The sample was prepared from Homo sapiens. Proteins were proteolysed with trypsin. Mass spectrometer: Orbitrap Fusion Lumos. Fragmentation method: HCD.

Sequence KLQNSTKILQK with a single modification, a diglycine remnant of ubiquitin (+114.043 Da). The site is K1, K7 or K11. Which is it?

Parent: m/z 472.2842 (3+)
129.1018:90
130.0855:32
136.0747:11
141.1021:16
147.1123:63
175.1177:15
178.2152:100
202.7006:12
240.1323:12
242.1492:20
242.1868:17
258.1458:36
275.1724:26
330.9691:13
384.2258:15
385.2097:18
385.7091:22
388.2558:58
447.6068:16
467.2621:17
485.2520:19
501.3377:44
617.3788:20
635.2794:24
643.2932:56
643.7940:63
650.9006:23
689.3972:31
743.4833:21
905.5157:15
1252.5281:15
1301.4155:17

K7 carries the modification: KLQNSTK(+114.04)ILQK. A fit to y1 at 147.1123, y3 at 388.2558 and y4 at 501.3377 is obtained with K7 and not with K11. Agreement with b2 at 242.1868 and y5 at 743.4833 is found for K7 but not for K1.

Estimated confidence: 99%
Ion assignments: 129.1018: y1-H2O, 130.0855: y1-NH3, 147.1123: y1, 242.1868: b2, 258.1458: y2-NH3, 275.1724: y2, 388.2558: y3, 467.2621: b4-NH3, 501.3377: y4, 743.4833: y5